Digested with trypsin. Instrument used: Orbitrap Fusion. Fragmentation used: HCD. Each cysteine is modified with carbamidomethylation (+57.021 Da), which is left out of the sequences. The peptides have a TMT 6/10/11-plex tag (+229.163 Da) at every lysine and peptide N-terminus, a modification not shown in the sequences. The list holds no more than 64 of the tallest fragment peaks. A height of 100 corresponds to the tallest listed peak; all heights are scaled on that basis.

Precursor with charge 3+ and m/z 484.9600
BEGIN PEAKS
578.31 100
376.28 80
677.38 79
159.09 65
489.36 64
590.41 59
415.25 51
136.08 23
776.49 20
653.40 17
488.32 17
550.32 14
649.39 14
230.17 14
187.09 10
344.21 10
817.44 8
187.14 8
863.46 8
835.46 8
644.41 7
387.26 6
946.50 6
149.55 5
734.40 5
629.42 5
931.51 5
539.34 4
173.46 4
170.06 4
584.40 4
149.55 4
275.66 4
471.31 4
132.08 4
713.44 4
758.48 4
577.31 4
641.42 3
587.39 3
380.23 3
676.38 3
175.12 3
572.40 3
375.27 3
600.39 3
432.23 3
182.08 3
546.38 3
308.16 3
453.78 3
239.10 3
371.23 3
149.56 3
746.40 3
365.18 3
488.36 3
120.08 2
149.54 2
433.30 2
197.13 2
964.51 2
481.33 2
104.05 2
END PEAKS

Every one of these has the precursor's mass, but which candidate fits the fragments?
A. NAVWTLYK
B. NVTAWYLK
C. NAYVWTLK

Answer: C
The matched b and y ions number 4 for A, 4 for B and 10 for C.

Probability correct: 0.99
What each peak is: 136.08: imm. Y; 159.09: imm. W; 230.17: whole tag; 344.21: b1; 376.28: y1; 380.23: y4-NH3^2; 387.26: a2; 415.25: b2; 489.36: y2; 550.32: a3; 572.40: y3-H2O; 578.31: b3; 590.41: y3; 649.39: a4; 677.38: b4; 758.48: y4-H2O; 776.49: y4; 863.46: b5; 946.50: b6-H2O; 964.51: b6